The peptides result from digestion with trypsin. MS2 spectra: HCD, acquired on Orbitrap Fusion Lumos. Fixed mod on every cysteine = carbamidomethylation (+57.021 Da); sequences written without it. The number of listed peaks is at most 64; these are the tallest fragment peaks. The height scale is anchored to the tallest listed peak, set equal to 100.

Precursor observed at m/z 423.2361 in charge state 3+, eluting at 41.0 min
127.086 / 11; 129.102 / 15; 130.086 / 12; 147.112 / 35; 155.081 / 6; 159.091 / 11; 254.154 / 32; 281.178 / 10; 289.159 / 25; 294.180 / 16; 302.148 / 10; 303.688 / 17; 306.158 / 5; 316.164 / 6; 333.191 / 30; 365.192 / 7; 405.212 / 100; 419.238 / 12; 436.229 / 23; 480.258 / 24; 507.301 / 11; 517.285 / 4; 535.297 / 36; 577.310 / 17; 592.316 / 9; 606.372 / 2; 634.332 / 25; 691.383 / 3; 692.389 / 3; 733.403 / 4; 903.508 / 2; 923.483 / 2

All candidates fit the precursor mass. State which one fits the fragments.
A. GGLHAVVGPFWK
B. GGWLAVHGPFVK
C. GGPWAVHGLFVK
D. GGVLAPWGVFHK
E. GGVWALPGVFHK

Option A. The b and y ion matches total 12 for A, 1 for B, 1 for C, 1 for D and 1 for E.

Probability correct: 0.99
Fragment ions: [(147.112, "y1"), (333.191, "y2"), (480.258, "y3"), (577.310, "y4"), (289.159, "y4(2+)"), (634.332, "y5"), (733.403, "y6"), (903.508, "y8"), (365.192, "b4"), (436.229, "b5"), (535.297, "b6"), (691.383, "b8"), (129.102, "y1-H2O"), (130.086, "y1-NH3"), (316.164, "y2-NH3"), (517.285, "b6-H2O"), (507.301, "a6"), (127.086, "internal GP-CO"), (155.081, "internal GP"), (302.148, "internal GPF"), (159.091, "imm(W)")]